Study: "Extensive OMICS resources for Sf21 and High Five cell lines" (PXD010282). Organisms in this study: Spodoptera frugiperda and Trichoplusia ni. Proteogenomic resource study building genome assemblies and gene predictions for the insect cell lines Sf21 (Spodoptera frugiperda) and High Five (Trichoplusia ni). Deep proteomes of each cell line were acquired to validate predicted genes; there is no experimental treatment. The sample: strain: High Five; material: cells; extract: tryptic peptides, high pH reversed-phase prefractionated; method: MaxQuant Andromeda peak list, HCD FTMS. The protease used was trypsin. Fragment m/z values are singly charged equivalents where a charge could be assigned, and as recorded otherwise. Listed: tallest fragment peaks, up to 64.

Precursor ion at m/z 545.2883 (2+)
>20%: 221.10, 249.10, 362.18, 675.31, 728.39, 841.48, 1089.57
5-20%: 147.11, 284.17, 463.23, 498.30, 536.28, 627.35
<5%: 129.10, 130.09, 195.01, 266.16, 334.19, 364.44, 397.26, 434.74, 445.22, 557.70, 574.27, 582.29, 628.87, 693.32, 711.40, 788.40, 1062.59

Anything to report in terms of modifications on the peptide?
Reportable modification: yes; cyclisation to pyroglutamate on the N-terminus.

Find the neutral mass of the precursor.
A neutral mass of 1088.562 Da follows from (m/z − 1.00728) × 2.

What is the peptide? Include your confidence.
[Gln->pyro-Glu]-QHITETLHK (prob. 99%)

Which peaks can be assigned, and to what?
129.10 is y1-H2O | 130.09 is y1-NH3 | 147.11 is y1 | 221.10 is a2 | 249.10 is b2 | 266.16 is y2-H2O | 284.17 is y2 | 334.19 is a3 | 362.18 is b3 | 397.26 is y3 | 445.22 is b4-H2O | 463.23 is b4 | 498.30 is y4 | 536.28 is p-H2O++ | 574.27 is b5-H2O | 627.35 is y5 | 675.31 is b6-H2O | 693.32 is b6 | 728.39 is y6 | 788.40 is b7-H2O | 841.48 is y7 | 1089.57 is p

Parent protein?
Uncharacterized protein LOC113494730 (LOC113494730, A0A7E5VL01, Trichoplusia ni), residues 34 to 42.

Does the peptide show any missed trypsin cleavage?
No.

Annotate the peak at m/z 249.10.
Peak at m/z 249.10, assigned b2: the first 2 residues (QH), charge 1+.

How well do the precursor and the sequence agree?
By calculation the m/z is 545.2880, which means an error of +0.5 ppm.